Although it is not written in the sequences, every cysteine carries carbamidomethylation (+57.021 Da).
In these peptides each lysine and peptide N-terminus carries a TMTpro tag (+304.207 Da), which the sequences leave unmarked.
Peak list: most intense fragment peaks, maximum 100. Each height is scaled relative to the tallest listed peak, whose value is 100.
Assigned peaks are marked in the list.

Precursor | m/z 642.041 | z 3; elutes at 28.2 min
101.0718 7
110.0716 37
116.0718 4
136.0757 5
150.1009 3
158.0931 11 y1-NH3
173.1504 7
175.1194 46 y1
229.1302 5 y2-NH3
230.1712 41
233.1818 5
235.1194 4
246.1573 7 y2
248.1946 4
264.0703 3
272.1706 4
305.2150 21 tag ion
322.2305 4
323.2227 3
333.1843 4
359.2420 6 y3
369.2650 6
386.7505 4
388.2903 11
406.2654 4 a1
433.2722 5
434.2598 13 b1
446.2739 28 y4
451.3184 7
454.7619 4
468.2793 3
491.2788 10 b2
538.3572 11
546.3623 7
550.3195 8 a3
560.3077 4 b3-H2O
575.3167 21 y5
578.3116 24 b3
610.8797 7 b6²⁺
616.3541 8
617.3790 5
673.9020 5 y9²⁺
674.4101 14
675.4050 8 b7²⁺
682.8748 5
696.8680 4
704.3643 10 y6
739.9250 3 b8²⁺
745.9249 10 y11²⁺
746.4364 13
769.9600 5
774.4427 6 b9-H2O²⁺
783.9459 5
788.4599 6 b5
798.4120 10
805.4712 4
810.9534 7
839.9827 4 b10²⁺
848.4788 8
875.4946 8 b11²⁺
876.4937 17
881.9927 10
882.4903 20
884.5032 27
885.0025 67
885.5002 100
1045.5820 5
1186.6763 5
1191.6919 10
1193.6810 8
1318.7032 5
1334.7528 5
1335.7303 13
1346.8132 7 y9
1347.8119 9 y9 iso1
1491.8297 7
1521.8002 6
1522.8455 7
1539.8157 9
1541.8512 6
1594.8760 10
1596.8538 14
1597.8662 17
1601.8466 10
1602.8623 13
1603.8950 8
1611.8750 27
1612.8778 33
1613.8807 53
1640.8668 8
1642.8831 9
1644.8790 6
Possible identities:
* EGSPLKEESLAR	99%
Elemental formula: C71[13C]14H144N18[15N]4O27
Monoisotopic mass: 1923.0922 Da
Intensity explained: 26%
Order taken from the database: P4-L5

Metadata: The specimen is from Mus musculus. The sample: material: medial prefrontal cortex. Cleavage enzyme: trypsin. The experiment used Orbitrap Fusion Lumos as its mass spectrometer.